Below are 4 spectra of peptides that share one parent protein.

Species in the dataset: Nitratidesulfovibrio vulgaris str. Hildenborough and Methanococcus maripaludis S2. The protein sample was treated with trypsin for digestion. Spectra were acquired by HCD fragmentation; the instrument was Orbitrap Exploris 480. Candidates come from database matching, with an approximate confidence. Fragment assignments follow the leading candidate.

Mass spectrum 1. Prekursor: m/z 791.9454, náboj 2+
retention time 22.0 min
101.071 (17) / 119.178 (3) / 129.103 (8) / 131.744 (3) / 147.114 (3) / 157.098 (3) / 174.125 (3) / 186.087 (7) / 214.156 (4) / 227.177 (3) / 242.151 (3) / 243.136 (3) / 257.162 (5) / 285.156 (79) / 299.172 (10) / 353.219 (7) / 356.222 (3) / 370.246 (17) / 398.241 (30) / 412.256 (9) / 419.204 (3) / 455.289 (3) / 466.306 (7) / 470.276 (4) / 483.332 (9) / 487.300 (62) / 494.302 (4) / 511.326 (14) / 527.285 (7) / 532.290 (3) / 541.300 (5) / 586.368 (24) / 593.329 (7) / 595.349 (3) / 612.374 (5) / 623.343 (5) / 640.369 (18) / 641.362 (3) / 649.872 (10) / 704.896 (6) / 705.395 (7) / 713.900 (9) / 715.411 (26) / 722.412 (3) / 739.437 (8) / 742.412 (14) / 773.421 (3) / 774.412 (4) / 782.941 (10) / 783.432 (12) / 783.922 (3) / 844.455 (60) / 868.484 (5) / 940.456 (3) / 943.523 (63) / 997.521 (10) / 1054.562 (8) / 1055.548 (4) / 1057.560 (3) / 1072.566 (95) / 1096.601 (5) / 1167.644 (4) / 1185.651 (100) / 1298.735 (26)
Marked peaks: y1 +K = 147.114 | y4 +PRS = 487.300 | y5 +V = 586.368 | y6 +E = 715.411 | y7 +E = 844.455 | y8 +V = 943.523 | y9 +E = 1072.566 | y10 +L = 1185.651 | y10²⁺ = 593.329 | y11 +I = 1298.735 | y11²⁺ = 649.872 | y12²⁺ +Q = 713.900 | y13²⁺ +G = 742.412 | b2 +VG = 157.098 | b3 +Q = 285.156 | b4 +I = 398.241 | b5 +L = 511.326 | b6 +E = 640.369 | b7 +V = 739.437 | b8 +E = 868.484 | b9 +E = 997.521 | b10 +V = 1096.601 | y4-NH3 = 470.276 | y9-H2O = 1054.562 | y9-NH3 = 1055.548 | y10-H2O = 1167.644 | y11-NH3²⁺ = 641.362 | y12-H2O²⁺ = 704.896 | b5-NH3 = 494.302 | b6-NH3 = 623.343 | b7-NH3 = 722.412 | a2 = 129.103 | a3 = 257.162 | a4 = 370.246 | a5 = 483.332 | a6 = 612.374 | precursor-H2O²⁺ = 782.941 | precursor-NH3²⁺ = 783.432 | GQ internal = 186.087 | QI-CO internal = 214.156 | IL internal = 227.177 | QI internal = 242.151 | LE internal = 243.136 | GQI internal = 299.172 | ILE internal = 356.222 | GQIL internal = 412.256 | ILEV internal = 455.289 | imm(Q) = 101.071 | y12-H2O²⁺ 13C = 705.395
Assignment: VGQILEVEEVPRSK, 99%

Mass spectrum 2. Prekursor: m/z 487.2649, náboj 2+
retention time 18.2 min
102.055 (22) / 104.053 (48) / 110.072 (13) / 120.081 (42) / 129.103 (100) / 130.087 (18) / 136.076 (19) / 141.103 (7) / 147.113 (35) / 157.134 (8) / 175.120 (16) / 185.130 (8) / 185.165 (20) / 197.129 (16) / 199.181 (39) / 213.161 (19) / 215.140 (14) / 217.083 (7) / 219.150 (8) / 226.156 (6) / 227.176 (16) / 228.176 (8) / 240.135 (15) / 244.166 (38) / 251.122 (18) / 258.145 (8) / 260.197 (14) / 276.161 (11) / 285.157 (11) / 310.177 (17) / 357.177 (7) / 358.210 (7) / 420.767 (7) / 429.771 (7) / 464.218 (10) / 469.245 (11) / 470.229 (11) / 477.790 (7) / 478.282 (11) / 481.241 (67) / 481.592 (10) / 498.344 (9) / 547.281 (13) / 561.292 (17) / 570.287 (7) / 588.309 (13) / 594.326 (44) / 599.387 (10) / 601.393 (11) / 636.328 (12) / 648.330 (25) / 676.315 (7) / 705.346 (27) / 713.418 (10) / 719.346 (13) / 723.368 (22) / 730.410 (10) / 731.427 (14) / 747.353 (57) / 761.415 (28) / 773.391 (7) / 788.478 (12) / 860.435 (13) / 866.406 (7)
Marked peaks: y1 +K = 147.113 | y2 +E = 276.161 | y5 +LGD = 561.292 | y6 +D = 676.315 | y7 +A = 747.353 | y8 +I = 860.435 | b2 +II = 227.176 | y1-H2O = 129.103 | y1-NH3 = 130.087 | y2-H2O = 258.145 | a2 = 199.181 | imm(E) = 102.055
Assignment: IIADLGDEK, 99%

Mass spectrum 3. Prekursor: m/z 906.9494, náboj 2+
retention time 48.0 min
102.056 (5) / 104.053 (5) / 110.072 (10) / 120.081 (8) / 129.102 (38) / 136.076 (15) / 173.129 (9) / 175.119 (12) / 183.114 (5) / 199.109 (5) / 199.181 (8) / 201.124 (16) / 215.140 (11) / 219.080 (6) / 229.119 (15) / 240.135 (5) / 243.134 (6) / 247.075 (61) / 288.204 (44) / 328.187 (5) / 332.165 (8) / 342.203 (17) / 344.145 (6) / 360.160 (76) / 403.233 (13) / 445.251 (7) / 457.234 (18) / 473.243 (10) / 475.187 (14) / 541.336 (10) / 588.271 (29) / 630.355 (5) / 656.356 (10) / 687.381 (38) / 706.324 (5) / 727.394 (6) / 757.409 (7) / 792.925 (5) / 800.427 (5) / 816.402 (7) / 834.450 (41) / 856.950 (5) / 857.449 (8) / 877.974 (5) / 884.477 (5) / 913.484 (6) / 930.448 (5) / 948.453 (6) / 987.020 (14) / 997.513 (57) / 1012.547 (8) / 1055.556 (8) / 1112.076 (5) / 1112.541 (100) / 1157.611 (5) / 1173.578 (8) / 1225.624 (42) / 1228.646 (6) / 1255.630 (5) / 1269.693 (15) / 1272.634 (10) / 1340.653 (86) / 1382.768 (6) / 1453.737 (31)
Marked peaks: y1 +R = 175.119 | y2 +L = 288.204 | y3 +D = 403.233 | y5 +NI = 630.355 | y6 +G = 687.381 | y7 +F = 834.450 | y8 +Y = 997.513 | y9 +D = 1112.541 | y10 +I = 1225.624 | y11 +D = 1340.653 | y12 +I = 1453.737 | b2 +MD = 247.075 | b3 +I = 360.160 | b4 +I = 473.243 | b5 +D = 588.271 | a2 = 219.080 | a3 = 332.165 | a4 = 445.251 | DI-CO internal = 201.124 | DI internal = 229.119 | DII internal = 342.203 | DID internal = 344.145 | DIID internal = 457.234 | imm(M) = 104.053 | imm(F) = 120.081 | imm(Y) = 136.076
Assignment: MDIIDIDYFGNIDLR, 99%

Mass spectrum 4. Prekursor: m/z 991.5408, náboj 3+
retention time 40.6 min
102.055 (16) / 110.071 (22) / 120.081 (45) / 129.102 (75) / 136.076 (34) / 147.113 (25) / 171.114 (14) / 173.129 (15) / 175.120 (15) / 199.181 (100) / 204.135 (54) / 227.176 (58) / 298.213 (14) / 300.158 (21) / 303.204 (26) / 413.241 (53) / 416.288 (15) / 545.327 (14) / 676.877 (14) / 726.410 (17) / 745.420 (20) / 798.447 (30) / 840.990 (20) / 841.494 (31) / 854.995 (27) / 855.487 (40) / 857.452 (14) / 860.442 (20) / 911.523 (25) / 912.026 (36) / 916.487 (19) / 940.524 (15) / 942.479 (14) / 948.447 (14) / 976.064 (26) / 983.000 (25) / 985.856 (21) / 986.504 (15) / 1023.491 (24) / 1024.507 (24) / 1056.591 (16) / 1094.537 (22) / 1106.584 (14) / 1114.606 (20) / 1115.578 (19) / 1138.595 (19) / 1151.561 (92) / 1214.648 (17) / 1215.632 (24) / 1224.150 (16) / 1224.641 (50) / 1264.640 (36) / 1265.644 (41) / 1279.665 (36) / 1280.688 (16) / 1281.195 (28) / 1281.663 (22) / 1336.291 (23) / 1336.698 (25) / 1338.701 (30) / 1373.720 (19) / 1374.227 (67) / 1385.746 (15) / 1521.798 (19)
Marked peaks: y1 +K = 147.113 | y2 +G = 204.135 | y3 +V = 303.204 | y4 +L = 416.288 | y5 +E = 545.327 | y7 +AE = 745.420 | y8 +D = 860.442 | y9 +Y = 1023.491 | y10 +A = 1094.537 | y11 +G = 1151.561 | y12 +I = 1264.640 | y15 +SGL = 1521.798 | y23²⁺ = 1224.150 | y24²⁺ +L = 1280.688 | y26²⁺ +AD = 1373.720 | b2 +II = 227.176 | b3 +A = 298.213 | b4 +D = 413.241 | b12²⁺ = 676.877 | b13²⁺ +V = 726.410 | b15²⁺ +SG = 798.447 | b16²⁺ +L = 854.995 | b17²⁺ +I = 911.523 | b21²⁺ = 1114.606 | b23²⁺ +AE = 1214.648 | y1-H2O = 129.102 | y23-NH3²⁺ = 1215.632 | a2 = 199.181 | precursor-NH3³⁺ = 985.856 | LG internal = 171.114 | IAD internal = 300.158 | imm(E) = 102.055 | imm(Y) = 136.076 | b17²⁺ 13C = 912.026 | y12 13C = 1265.644 | y24²⁺ 13C = 1281.195
Assignment: IIADLGDEKRQIVSGLIGAYDAEELVGK, 99%

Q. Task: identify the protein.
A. Methionine--tRNA ligase (metG, Q6M0E5, Methanococcus maripaludis).

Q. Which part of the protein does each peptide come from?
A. MDIIDIDYFGNIDLR (556-570), VGQILEVEEVPRSK (571-584), IIADLGDEK (589-597), IIADLGDEKRQIVSGLIGAYDAEELVGK (589-616).

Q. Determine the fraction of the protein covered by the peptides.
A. Coverage by residue: 57 of 663 (9%).